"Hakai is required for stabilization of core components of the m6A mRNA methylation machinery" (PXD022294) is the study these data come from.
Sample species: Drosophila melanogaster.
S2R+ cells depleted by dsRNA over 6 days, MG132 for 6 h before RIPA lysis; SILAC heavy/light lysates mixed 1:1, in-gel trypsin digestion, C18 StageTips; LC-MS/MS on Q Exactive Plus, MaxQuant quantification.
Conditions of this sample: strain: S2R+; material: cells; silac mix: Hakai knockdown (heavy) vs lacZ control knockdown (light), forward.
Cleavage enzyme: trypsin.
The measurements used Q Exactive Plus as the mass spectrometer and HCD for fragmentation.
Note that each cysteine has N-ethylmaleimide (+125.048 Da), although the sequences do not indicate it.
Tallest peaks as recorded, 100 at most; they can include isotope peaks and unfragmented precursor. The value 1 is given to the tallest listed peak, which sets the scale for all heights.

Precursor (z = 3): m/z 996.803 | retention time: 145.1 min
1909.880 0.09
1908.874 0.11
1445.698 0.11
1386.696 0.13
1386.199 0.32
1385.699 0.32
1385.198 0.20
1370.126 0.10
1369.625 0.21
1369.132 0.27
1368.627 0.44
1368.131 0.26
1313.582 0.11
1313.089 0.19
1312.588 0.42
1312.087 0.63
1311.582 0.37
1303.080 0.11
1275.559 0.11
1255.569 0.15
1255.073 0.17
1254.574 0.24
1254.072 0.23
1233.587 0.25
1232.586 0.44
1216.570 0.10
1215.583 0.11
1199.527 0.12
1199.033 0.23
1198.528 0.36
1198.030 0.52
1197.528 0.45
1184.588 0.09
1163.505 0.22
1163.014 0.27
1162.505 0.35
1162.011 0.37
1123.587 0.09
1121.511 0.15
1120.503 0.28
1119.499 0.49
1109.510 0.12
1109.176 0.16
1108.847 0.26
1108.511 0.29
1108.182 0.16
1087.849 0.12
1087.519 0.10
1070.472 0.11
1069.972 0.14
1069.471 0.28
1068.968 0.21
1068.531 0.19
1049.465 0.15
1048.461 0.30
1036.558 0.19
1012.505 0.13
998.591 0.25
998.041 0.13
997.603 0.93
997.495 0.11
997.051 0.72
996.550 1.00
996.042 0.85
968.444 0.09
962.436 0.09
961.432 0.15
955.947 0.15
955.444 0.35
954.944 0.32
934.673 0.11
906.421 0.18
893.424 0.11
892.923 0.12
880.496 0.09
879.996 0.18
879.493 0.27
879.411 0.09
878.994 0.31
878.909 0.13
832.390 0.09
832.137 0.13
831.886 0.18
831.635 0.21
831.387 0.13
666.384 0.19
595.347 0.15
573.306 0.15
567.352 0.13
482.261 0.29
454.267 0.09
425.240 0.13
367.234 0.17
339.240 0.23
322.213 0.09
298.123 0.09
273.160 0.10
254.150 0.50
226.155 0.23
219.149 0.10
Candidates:
1. GPVLDIAWCPHNDNVIASGSEDCVVK (99%)
Modifications: only the fixed ones | Formula: C130H198N34O43S2 | Explained intensity: 56% | Cleavages seen: 14 of 25 | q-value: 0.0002 | From protein: Coronin (coro, A0A0B4KEJ7) | Residues: 82-107 | Protein's organism: Drosophila melanogaster | Stretches of unproven order: G1-V3, H11-D13, N14-V15, G19-D22, C23-K26
What each peak is: y22 2+ isotope = 1312.09; y20 2+ isotope = 1198.03; b3 = 254.15; y10 = 1119.50; y20 2+ = 1197.53; y23 2+ isotope = 1368.63; y11 = 1232.59; y22 2+ 2nd isotope = 1312.59; y19 2+ = 1162.01; y22 2+ = 1311.58; y20 2+ 2nd isotope = 1198.53; y19 2+ isotope = 1162.51; y17 2+ isotope = 955.44; y17 2+ = 954.94; y9 = 1048.46; b5 = 482.26; y10 isotope = 1120.50; y18 2+ isotope = 1069.47; y19 2+ 2nd isotope = 1163.01; y23 2+ 2nd isotope = 1369.13; y23 2+ = 1368.13; y11 isotope = 1233.59; y21 2+ isotope = 1254.57; a4 = 339.24; a3 = 226.16; y21 2+ = 1254.07; y20 2+ 3rd isotope = 1199.03; y23 2+ 3rd isotope = 1369.63; y18 2+ = 1068.97; b7 = 666.38; y22 2+ 3rd isotope = 1313.09; y16 2+ = 906.42; y21 2+ 2nd isotope = 1255.07; b4 = 367.23; y17 2+ 2nd isotope = 955.95; y8 = 961.43; y4 = 573.31; y21 2+ 3rd isotope = 1255.57; y9 isotope = 1049.47; y10 2nd isotope = 1121.51; b6 = 595.35; y18 2+ 2nd isotope = 1069.97; a6 = 567.35; internal PVLD = 425.24; b15 2+ = 878.91; y13 = 1445.70; y17 = 1908.87; y18 2+ 3rd isotope = 1070.47; y22-NH3 2+ = 1303.08; a5 = 454.27; y8 isotope = 962.44; b15 2+ isotope = 879.41; y17 isotope = 1909.88